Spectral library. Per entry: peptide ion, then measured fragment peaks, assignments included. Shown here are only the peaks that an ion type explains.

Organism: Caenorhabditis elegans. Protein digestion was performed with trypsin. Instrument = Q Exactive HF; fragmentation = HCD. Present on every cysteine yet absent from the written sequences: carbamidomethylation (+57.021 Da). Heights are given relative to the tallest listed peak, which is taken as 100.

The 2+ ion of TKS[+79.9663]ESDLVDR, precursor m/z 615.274
902.421	100 "y8-H3PO4",
230.150	83 "b2",
566.286	69 "prec-H3PO4++",
833.397	32 "y7",
175.119	32 "y1",
212.139	26 "b2-H2O",
1000.400	22 "y8",
502.298	17 "y4",
704.360	17 "y6",
515.762	16 "y9-H3PO4++",
299.170	15 "b3-H3PO4",
290.145	10 "y2",
606.271	8 "prec-H2O++",
213.124	7 "b2-NH3",
389.214	7 "y3",
86.096	6 "immonium L/I",
617.320	6 "y5",
564.753	6 "y9++",
428.212	3 "b4-H3PO4",
112.087	3 "immonium R-NH3"
Conf.: 99%

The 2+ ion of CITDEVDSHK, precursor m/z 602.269
246.127	100 "a2",
930.416	37 "y8",
110.071	12 "immonium H",
133.043	12 "a1",
274.122	11 "b2",
371.203	8 "y3",
829.368	7 "y7",
284.172	7 "y2",
912.407	6 "y8-H2O",
714.338	6 "y6",
86.097	5 "immonium L/I",
486.230	5 "y4",
84.081	5 "immonium K-NH3",
585.295	5 "y5",
147.113	4 "y1",
266.161	4 "y2-H2O",
225.098	3 "internal-SH",
129.102	3 "y1-H2O",
375.170	2 "b3",
696.329	2 "y6-H2O",
130.086	2 "y1-NH3",
217.081	1 "internal-TD",
593.262	1 "prec-H2O++"
Conf.: 99%

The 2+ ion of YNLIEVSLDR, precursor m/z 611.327
86.096	100 "immonium L/I",
136.076	97 "immonium Y",
278.114	88 "b2",
718.372	61 "y6",
831.458	40 "y7",
944.536	27 "y8",
175.119	26 "y1",
391.196	21 "b3",
589.330	15 "y5",
1058.573	7 "y9",
490.260	7 "y4",
199.180	7 "internal-LI-CO",
261.088	6 "b2-NH3",
250.120	6 "a2",
227.175	6 "internal-LI"
Conf.: 99%

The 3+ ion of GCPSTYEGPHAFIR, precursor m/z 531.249
797.440	100 "y7",
218.060	91 "b2",
190.065	49 "a2",
926.479	48 "y8",
639.320	45 "y11++",
157.097	43 "internal-PS-CO",
268.128	40 "internal-PST-H2O",
136.076	39 "immonium Y",
506.310	39 "y4",
185.092	38 "internal-PS",
740.423	34 "y6",
175.119	34 "y1",
167.081	26 "internal-PS-H2O",
1089.550	25 "y9",
120.081	24 "immonium F",
687.846	22 "y12++",
399.222	22 "y7++",
1277.626	20 "y11",
1190.593	13 "y10",
596.304	13 "y10++ isotope",
288.203	13 "y2",
595.804	13 "y10++",
545.277	12 "y9++",
286.140	12 "internal-PST",
435.271	11 "y3",
454.743	10 "y8-H2O++",
110.071	10 "immonium H",
458.898	9 "y12+++",
578.247	7 "internal-PSTYE"
Conf.: 99%